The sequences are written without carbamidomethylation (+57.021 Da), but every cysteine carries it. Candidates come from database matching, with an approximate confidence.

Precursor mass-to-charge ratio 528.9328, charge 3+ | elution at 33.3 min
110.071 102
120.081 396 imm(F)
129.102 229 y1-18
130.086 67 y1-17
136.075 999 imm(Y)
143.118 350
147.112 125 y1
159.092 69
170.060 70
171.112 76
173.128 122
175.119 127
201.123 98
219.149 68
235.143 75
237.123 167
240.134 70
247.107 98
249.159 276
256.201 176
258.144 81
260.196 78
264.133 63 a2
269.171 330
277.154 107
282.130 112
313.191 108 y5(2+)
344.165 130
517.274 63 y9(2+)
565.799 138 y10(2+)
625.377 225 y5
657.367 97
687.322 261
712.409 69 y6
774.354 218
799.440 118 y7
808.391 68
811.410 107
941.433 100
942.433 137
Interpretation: QYYPSFSSPQRPK
Reliability: 99%
Close rivals: none close
Chemical formula: C73H105N19O21 | Monoisotopic mass: 1583.7732 Da | Bonds covered: 6 of 12 | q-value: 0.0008

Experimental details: Sample conditions: material: liver. Proteins were proteolysed with trypsin. Spectra were acquired by HCD fragmentation.